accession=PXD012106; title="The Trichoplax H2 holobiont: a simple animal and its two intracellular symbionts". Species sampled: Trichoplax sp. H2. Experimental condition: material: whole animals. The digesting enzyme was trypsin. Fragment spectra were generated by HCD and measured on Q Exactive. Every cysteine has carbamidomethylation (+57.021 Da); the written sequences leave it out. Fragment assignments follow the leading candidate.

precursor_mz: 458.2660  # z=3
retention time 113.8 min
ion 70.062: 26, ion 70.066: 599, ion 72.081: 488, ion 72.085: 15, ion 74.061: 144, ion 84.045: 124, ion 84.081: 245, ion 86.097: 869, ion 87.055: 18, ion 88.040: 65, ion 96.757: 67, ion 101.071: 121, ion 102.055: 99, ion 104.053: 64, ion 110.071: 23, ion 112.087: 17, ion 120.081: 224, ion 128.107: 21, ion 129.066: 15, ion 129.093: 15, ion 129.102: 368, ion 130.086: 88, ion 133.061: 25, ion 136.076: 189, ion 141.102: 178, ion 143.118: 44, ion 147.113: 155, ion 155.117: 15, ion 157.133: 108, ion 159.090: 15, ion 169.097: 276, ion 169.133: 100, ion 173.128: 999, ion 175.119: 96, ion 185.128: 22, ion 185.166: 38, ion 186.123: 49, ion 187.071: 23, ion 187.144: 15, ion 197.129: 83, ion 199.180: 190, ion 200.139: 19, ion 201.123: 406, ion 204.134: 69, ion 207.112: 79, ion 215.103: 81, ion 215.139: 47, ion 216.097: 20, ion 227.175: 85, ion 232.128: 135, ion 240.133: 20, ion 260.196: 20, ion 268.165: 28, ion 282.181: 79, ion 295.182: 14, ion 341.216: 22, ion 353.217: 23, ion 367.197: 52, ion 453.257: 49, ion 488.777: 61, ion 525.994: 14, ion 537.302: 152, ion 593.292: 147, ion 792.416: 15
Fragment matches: 147.113 y1 +K; 74.061 y1(2+); 204.134 y2 +G; 367.197 y3 +Y; 593.292 y5 +PE; 792.416 y7 +AK; 453.257 y8(2+) +I; 488.777 y9(2+) +A; 537.302 y10(2+) +P; 201.123 b2 +TV; 129.102 y1-18; 130.086 y1-17; 186.123 y2-18; 282.181 b3-18; 173.128 a2; 141.102 internal-PA-28; 157.133 internal-AI-28; 169.097 internal-PA; 169.133 internal-VP-28; 185.128 internal-AI; 197.129 internal-VP; 200.139 internal-AK; 268.165 internal-VPA; 353.217 internal-PAIA; 70.066 immonium P; 72.081 immonium V; 84.045 immonium E-18; 84.081 immonium K-17; 86.097 immonium L/I; 102.055 immonium E; 136.076 immonium Y
Proposed sequence: TVVPAIAKPEYGK [0.99]
PTMs: none; Chemical formula: C64H105N15O18; Monoisotopic mass: 1371.7762 Da; Explained intensity: 79%; Protein match: AB hydrolase-1 domain-containing protein (TRIADDRAFT_62743, B3SEQ9); Residues: 17-29; Observed mass: 1371.776 Da; Residues the ladder does not order: T1-V2, A7-K8, P9-E10